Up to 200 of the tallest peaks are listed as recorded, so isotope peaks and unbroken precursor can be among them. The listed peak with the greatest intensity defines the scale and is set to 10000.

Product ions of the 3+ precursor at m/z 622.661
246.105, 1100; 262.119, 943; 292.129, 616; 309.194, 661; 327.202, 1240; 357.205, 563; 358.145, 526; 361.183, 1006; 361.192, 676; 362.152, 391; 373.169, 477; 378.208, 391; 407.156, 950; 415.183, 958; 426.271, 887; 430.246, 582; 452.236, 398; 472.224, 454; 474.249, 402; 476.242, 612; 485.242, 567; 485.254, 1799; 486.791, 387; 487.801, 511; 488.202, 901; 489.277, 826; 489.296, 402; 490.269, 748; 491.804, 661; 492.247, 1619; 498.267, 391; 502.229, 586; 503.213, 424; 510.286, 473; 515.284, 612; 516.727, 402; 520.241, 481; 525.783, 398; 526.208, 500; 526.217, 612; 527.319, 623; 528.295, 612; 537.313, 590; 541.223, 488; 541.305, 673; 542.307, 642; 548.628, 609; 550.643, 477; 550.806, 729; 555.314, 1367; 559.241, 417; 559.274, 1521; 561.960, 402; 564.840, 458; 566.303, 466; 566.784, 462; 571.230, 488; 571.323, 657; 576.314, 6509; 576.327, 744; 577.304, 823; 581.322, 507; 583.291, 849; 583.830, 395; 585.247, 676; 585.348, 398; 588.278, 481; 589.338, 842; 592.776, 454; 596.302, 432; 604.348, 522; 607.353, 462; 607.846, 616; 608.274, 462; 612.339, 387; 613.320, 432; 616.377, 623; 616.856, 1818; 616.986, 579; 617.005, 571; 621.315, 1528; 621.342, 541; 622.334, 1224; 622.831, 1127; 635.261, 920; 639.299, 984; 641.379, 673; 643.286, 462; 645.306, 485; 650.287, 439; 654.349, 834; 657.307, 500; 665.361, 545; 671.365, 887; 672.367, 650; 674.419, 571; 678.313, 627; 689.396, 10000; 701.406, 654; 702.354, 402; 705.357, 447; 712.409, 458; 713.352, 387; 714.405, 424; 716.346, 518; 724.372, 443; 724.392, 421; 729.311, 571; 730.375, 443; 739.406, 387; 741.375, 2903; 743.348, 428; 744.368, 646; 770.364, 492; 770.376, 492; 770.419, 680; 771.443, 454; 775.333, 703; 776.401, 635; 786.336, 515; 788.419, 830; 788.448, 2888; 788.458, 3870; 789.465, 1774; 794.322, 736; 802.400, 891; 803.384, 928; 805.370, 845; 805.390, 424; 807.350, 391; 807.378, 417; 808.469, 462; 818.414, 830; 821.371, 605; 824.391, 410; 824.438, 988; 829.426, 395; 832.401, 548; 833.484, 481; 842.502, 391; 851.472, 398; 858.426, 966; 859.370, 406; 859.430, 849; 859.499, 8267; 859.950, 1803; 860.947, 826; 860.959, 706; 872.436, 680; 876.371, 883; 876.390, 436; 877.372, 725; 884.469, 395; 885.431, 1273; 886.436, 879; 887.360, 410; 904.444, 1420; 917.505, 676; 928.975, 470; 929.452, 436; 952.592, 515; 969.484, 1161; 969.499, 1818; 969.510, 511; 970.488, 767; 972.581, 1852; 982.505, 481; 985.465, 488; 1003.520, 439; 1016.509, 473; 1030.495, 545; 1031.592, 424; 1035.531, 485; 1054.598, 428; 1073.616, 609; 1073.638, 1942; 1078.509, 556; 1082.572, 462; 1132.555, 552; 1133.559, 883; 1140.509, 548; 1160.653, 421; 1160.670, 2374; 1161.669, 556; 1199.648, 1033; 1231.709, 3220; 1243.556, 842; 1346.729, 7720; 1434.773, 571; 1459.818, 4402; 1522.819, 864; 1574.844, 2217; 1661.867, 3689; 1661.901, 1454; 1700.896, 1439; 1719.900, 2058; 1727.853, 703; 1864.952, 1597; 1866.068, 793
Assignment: FGSDLDASTLAVISKGER
Probability: 99%
Alternatives: none found
Mods: none
Calculated mass: 1864.9531 Da
Cleavages seen: 15 of 17
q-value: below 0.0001
From protein: ATP synthase subunit alpha (atpA, A0A3M7L6V7)
Location: 423-440
Order taken from the database: G16-R18
Annotated peaks:
  292.129 b3
  361.183 y3
  373.169 internal-GSDL
  407.156 b4
  415.183 internal-DLDA
  430.246 y8^2
  486.791 y9^2
  489.277 y4
  492.247 a5
  502.229 b5-H2O
  520.241 b5
  537.313 y10^2
  559.274 y5-NH3
  576.314 y5
  607.353 y12-H2O^2
  607.846 y12-NH3^2
  616.986 p-NH3^3
  635.261 b6
  665.361 y13-NH3^2
  689.396 y6
  771.443 y7-NH3
  775.333 b8-H2O
  788.458 y7
  789.465 y7 isotope
  859.499 y8
  859.950 y17^2
  876.371 b9-H2O
  877.372 b9-H2O isotope
  972.581 y9
  1073.638 y10
  1078.509 b11
  1160.670 y11
  1161.669 y11 isotope
  1231.709 y12
  1346.729 y13
  1459.818 y14
  1574.844 y15
  1661.867 y16
  1700.896 y17-H2O

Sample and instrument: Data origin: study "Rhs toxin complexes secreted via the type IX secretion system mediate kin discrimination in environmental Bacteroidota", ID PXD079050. The sample derives from Chryseobacterium nematophagum. enzyme=trypsin. For these measurements the instrument was timsTOF HT.